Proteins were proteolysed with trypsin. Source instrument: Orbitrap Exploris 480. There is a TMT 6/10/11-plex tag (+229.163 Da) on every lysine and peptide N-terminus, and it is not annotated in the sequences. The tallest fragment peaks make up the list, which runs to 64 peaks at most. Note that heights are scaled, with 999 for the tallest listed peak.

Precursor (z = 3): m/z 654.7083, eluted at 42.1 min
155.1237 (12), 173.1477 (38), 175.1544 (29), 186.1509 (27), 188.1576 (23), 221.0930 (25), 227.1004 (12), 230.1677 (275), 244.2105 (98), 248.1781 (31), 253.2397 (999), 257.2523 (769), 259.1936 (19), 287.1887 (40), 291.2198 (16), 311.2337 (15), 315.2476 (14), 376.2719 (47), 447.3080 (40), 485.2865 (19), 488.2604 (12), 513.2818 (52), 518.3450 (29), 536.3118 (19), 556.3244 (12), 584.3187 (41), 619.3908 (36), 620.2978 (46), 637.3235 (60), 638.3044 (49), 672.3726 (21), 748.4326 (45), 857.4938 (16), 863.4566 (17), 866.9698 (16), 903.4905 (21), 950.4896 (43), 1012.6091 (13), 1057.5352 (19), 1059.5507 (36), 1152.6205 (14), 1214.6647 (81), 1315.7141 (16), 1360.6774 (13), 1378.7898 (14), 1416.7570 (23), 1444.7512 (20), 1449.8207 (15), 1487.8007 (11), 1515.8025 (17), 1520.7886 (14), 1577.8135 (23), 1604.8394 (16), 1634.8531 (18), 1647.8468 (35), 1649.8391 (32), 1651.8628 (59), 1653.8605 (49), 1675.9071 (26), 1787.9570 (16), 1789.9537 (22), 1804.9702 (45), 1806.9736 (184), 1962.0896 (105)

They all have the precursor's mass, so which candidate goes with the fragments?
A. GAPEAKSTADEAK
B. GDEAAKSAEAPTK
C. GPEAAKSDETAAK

Answer: C
Number of matched b and y ions: 10 for A, 3 for B and 17 for C.

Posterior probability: 0.99
Peak identities: 376.27 -> y1, 447.31 -> y2, 518.35 -> y3, 619.39 -> y4, 748.43 -> y5, 863.46 -> y6, 950.49 -> y7, 1378.79 -> y9, 1449.82 -> y10, 1675.91 -> y12, 287.19 -> b1, 513.28 -> b3, 584.32 -> b4, 1012.61 -> b6, 1214.66 -> b8, 1444.75 -> b10, 1515.80 -> b11, 259.19 -> a1, 485.29 -> a3, 556.32 -> a4, 1416.76 -> a10, 1487.80 -> a11, 1962.09 -> parent, 230.17 -> intact tag